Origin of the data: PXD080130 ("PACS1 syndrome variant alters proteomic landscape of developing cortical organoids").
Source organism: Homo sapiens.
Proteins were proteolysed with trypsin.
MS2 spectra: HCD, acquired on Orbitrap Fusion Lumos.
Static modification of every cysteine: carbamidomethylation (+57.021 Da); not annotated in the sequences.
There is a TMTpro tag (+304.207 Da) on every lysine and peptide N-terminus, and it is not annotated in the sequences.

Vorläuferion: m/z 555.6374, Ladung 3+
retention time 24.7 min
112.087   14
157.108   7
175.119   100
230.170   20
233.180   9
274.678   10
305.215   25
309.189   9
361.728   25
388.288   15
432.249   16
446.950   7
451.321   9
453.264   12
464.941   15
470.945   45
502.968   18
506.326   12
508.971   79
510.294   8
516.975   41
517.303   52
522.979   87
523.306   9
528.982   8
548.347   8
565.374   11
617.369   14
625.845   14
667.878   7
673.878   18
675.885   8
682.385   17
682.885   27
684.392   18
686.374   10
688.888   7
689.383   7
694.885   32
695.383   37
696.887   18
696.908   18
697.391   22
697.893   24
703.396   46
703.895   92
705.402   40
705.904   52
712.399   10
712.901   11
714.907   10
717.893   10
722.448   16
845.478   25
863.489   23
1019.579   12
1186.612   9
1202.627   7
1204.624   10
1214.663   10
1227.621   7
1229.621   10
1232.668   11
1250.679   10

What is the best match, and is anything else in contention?
SRS(ph)IDKDR (99%)

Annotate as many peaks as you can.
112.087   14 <R-NH3 immonium>
157.108   7 <y1-H2O>
175.119   100 <y1>
230.170   20 <?>
233.180   9 <?>
274.678   10 <b2^2>
305.215   25 <intact tag>
309.189   9 <b3-H3PO4^2>
361.728   25 <y3^2>
388.288   15 <?>
432.249   16 <?>
446.950   7 <?>
451.321   9 <?>
453.264   12 <?>
464.941   15 <?>
470.945   45 <?>
502.968   18 <?>
506.326   12 <?>
508.971   79 <?>
510.294   8 <y6-H3PO4^2>
516.975   41 <?>
517.303   52 <?>
522.979   87 <p-H3PO4^3>
523.306   9 <?>
528.982   8 <?>
548.347   8 <b2>
565.374   11 <?>
617.369   14 <b3-H3PO4>
625.845   14 <?>
667.878   7 <?>
673.878   18 <?>
675.885   8 <?>
682.385   17 <?>
682.885   27 <?>
684.392   18 <?>
686.374   10 <?>
688.888   7 <?>
689.383   7 <?>
694.885   32 <?>
695.383   37 <?>
696.887   18 <?>
696.908   18 <b7-H3PO4^2>
697.391   22 <?>
697.893   24 <?>
703.396   46 <?>
703.895   92 <?>
705.402   40 <?>
705.904   52 <?>
712.399   10 <?>
712.901   11 <?>
714.907   10 <?>
717.893   10 <?>
722.448   16 <y3>
845.478   25 <b5-H3PO4>
863.489   23 <?>
1019.579   12 <y6-H3PO4>
1186.612   9 <?>
1202.627   7 <?>
1204.624   10 <?>
1214.663   10 <?>
1227.621   7 <?>
1229.621   10 <?>
1232.668   11 <?>
1250.679   10 <?>

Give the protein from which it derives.
Arginine/serine-rich protein PNISR (PNISR, Q8TF01), residues 670 to 677.

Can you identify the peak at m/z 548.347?
The ion at m/z 548.347 is b2, corresponding to the first 2 residues (SR), charge 1+.

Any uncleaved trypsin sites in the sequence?
Yes, 2; the enzyme did not cut after R2 and K6.